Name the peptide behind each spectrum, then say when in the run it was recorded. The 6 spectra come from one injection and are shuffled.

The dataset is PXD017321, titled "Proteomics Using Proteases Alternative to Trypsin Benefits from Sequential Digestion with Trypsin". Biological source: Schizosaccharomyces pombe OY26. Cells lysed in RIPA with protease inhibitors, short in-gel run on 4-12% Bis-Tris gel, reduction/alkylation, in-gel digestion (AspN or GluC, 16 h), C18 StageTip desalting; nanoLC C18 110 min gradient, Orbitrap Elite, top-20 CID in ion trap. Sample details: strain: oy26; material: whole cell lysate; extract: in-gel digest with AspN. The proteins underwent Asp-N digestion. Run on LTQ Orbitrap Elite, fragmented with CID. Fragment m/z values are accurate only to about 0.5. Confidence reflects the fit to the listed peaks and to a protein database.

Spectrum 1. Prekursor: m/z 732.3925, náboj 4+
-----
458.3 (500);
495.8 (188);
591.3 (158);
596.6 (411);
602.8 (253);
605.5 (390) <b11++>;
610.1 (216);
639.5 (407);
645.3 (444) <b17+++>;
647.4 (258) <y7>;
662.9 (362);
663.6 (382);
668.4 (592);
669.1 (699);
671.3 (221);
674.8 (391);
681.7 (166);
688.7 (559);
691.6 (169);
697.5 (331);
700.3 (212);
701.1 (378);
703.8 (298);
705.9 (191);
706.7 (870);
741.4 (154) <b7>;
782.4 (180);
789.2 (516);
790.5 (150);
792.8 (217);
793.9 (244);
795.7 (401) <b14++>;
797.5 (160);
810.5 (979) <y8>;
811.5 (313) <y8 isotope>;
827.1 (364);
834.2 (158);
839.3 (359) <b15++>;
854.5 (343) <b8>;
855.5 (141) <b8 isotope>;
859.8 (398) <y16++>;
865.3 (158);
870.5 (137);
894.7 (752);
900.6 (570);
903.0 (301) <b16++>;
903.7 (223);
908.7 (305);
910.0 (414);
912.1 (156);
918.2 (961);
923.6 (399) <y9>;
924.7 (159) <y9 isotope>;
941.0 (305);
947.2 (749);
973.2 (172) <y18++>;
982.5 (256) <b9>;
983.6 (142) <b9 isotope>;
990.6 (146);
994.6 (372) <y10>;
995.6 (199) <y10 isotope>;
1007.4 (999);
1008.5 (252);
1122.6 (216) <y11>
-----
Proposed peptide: DLAERGVIQKVDQHSKQAIYTRAAASA - confident
RT: 62.1 min

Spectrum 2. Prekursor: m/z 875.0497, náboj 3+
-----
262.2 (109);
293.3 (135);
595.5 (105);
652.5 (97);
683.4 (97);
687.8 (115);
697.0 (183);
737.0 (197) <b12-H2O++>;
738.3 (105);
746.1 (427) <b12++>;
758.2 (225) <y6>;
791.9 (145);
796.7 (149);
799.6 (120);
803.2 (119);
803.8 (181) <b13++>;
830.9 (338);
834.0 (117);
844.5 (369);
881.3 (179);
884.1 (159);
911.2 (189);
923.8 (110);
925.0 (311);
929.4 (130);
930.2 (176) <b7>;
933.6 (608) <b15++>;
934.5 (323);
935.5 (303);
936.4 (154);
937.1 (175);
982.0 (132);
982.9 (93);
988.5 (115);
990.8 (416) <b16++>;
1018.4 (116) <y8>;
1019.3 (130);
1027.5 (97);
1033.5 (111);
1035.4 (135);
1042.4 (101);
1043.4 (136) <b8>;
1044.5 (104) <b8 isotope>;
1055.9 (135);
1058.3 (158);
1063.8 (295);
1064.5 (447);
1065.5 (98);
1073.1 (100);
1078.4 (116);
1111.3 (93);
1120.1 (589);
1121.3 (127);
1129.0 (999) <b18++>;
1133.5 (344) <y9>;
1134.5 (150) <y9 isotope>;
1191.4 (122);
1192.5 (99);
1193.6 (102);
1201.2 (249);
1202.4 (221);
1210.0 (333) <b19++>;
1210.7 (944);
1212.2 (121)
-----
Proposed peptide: DYSEFC[Carbamidomethyl]KLFNSVDFLNFEYEG - confident
RT: 133.1 min

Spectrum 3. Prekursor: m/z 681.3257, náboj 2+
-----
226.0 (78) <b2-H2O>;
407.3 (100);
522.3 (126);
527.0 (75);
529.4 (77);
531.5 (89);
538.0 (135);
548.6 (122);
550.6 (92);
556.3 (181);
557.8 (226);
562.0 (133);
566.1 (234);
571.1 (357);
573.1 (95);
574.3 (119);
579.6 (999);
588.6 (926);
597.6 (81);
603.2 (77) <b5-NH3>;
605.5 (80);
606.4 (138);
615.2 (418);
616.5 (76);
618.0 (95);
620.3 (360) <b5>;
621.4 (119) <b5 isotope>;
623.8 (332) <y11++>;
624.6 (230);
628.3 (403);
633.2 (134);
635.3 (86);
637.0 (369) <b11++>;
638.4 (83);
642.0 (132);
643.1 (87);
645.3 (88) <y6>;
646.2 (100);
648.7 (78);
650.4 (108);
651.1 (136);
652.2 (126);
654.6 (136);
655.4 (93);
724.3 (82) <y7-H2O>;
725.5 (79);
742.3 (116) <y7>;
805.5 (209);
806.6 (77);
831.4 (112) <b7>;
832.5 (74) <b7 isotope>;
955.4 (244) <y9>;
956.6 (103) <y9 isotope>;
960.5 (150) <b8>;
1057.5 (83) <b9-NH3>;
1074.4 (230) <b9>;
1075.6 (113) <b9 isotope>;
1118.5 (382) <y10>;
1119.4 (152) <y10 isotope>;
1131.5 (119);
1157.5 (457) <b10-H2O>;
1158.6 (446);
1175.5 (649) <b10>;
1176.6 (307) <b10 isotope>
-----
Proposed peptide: DKYGRPNENTPA - confident
RT: 37.9 min

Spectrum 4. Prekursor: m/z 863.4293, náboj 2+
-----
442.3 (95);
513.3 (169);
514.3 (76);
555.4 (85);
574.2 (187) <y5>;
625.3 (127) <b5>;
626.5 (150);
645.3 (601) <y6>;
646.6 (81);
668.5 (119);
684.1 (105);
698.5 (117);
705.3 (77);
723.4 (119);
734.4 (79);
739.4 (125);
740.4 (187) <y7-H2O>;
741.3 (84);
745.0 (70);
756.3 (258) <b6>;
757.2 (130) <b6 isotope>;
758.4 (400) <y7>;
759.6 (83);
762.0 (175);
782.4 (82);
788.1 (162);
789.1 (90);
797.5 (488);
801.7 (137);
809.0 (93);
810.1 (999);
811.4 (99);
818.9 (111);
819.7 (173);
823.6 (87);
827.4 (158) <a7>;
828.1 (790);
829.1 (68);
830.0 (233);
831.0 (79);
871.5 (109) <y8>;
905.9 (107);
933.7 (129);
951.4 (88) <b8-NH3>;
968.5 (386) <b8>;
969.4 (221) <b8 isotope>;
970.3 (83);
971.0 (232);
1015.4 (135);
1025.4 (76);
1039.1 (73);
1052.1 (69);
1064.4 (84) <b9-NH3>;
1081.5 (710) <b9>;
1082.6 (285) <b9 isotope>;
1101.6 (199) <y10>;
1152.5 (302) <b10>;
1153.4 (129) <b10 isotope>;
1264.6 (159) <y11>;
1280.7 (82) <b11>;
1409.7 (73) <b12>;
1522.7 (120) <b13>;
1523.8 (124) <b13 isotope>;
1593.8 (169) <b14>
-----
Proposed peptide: DFAQYMVLLAQELAN - confident
RT: 135.9 min

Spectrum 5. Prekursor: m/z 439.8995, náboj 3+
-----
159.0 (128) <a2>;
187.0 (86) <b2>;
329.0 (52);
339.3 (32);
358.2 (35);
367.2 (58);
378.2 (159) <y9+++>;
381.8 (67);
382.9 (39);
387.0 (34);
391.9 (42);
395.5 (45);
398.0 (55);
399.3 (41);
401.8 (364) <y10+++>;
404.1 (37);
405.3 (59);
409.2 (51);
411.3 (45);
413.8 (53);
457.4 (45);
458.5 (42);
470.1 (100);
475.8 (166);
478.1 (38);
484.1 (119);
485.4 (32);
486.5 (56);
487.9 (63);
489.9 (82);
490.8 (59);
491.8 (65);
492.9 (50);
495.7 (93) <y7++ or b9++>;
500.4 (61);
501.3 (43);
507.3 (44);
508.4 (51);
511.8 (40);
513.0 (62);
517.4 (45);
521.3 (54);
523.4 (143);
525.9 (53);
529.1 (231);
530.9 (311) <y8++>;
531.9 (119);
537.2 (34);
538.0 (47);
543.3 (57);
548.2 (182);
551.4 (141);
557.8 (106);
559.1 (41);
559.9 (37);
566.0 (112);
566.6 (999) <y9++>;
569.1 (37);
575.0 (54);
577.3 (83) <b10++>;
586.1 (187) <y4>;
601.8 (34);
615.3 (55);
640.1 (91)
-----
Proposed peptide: DAAAKKFEKYF - confident
RT: 59.8 min

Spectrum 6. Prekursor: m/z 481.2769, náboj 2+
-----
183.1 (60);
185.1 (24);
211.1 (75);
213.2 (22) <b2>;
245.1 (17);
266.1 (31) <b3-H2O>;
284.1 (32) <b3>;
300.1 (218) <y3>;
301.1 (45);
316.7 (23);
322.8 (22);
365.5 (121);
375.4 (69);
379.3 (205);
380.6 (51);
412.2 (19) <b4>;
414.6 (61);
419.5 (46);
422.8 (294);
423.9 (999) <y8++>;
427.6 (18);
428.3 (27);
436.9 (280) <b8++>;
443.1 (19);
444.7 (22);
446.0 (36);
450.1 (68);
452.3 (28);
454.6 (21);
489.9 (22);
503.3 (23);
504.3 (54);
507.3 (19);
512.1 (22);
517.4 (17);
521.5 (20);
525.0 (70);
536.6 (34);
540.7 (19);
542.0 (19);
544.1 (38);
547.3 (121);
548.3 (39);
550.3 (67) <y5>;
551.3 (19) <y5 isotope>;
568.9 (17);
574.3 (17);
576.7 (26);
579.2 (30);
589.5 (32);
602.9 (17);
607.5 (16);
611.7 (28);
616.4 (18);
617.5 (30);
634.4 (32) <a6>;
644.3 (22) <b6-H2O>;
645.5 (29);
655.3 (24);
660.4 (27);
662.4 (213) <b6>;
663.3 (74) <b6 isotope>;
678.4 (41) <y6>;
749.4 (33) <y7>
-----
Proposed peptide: DPAKLHPLA - confident
RT: 48.5 min